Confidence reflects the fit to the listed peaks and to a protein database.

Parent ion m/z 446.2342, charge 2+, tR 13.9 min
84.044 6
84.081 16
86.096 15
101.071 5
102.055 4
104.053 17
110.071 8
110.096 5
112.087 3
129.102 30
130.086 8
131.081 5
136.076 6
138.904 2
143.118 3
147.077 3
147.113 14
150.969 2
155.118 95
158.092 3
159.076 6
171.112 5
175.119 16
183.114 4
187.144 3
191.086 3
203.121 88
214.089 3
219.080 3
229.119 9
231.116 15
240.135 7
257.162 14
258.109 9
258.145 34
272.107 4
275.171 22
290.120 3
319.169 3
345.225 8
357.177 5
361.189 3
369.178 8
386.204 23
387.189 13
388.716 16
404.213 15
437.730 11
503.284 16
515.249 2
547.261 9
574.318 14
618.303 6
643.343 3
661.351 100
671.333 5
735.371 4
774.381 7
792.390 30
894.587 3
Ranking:
- VMSAVEQK 99%
Modifications: none
Molecular formula: C37H66N10O13S
Precursor mass error: +0.8 ppm
Matched intensity: 68%
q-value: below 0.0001
From protein: Domain K-type RNA binding proteins family protein (TGME49_235930, A0A125YQ54)
Taxon: Toxoplasma gondii
Observed mass: 890.454 Da
Order not shown by the fragments: none
Ions assigned: 84.04 immonium E-H2O, 84.08 immonium K-NH3, 101.07 immonium Q, 102.06 immonium E, 104.05 immonium M, 129.10 y1-H2O, 130.09 y1-NH3, 131.08 int. SA-CO, 143.12 int. AV-CO, 147.11 y1, 159.08 int. SA, 171.11 int. AV, 191.09 int. MS-CO, 203.12 a2, 219.08 int. MS, 229.12 int. VE, 231.12 b2, 257.16 y2-H2O, 258.11 int. EQ, 258.15 y2-NH3, 275.17 y2, 357.18 int. VEQ, 386.20 y3-H2O, 387.19 y3-NH3, 404.21 y3, 503.28 y4, 574.32 y5, 643.34 y6-H2O, 661.35 y6, 774.38 y7-H2O, 792.39 y7

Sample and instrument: The specimen is from Toxoplasma gondii ME49. Sample details: strain: ME49; extract: in-gel tryptic digest. Protease for the digest: trypsin. Acquisition was done on Orbitrap Eclipse.